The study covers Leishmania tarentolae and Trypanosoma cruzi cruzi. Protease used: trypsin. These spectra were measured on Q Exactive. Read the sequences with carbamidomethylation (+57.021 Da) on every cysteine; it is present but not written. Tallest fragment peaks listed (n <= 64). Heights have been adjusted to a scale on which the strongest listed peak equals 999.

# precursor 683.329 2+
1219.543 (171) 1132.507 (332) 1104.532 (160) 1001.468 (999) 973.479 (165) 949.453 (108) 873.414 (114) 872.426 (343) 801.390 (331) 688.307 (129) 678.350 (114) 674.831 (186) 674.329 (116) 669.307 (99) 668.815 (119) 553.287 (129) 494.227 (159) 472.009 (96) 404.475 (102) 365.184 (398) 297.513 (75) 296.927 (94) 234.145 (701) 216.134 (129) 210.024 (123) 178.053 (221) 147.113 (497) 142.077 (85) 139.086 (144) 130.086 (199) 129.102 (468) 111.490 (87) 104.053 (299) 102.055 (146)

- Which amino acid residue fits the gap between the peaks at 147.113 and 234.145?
  The gap equals 87.032 and corresponds to serine (S), which has a residue mass of 87.032.

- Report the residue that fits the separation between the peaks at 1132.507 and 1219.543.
  Gap 87.036: serine (S), residue mass 87.032.

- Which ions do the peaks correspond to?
  102.055: Imm-E, 104.053: Imm-M, 129.102: y1-H2O, 130.086: y1-NH3, 147.113: y1, 216.134: y2-H2O, 234.145: y2, 365.184: y3, 494.227: y4, 553.287: y10(2+), 674.329: p-H2O(2+), 674.831: p-H2O(2+) 13C, 678.350: y6, 688.307: b6, 801.390: b7, 872.426: b8, 949.453: y9, 973.479: a9, 1001.468: b9, 1132.507: b10, 1219.543: b11

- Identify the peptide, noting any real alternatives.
  MEREAALAEMSK
Estimated probability: 99%

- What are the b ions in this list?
  b6, b7, b8, b9, b10 and b11.